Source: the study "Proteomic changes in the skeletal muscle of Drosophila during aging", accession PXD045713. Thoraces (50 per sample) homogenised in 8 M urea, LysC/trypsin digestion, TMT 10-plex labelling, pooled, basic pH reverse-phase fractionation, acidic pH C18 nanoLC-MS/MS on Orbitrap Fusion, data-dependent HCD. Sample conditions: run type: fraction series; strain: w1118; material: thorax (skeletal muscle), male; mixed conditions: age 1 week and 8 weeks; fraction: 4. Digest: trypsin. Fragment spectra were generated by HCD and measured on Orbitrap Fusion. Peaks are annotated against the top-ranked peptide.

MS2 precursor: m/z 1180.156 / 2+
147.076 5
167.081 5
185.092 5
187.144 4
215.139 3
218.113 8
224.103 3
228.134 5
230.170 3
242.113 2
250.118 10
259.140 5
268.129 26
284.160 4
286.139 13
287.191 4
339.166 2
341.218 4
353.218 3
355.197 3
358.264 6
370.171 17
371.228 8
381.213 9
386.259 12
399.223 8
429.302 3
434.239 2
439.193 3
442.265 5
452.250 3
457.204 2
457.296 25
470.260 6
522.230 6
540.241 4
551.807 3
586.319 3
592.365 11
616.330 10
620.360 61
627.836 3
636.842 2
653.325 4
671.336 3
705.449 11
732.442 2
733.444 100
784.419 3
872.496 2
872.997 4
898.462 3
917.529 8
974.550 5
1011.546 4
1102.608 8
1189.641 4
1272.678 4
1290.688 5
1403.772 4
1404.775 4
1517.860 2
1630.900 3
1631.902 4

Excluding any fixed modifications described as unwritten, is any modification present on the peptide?
Yes, as follows: a TMT 6/10/11-plex tag on the N-terminus.

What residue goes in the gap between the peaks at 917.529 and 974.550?
The peaks are 57.021 apart, matching glycine (G) with residue mass 57.021.

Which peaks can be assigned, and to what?
  147.076 y1
  167.081 internal-PS-H2O
  185.092 internal-PS
  187.144 internal-TL-CO
  215.139 internal-TL
  218.113 y2
  224.103 internal-PSG-H2O
  228.134 internal-LN
  230.170 tag ion
  242.113 internal-PSG
  268.129 internal-PST-H2O
  286.139 internal-PST
  287.191 b1
  341.218 internal-LLN
  355.197 internal-LPSG
  358.264 a2
  370.171 internal-PSGQ
  386.259 b2
  399.223 internal-LPST
  429.302 a3
  442.265 internal-TLLN
  457.204 internal-PSGQS
  457.296 b3
  470.260 internal-PSTIA
  592.365 a4
  616.330 y6
  620.360 b4
  705.449 a5
  733.444 b5
  917.529 b7
  974.550 b8
  1102.608 b9
  1189.641 b10
  1272.678 b11-H2O
  1290.688 b11
  1403.772 b12
  1404.775 b12 iso1
  1630.900 b14
  1631.902 b14 iso1

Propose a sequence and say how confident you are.
(+229.16)-GVAYLPSGQSTLLNLPSTIAQ 99%

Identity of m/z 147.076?
m/z 147.076 corresponds to y1, i.e. the last residue (Q), charge 1+.

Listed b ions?
b1, b2, b3, b4, b5, b7, b8, b9, b10, b11, b12 and b14.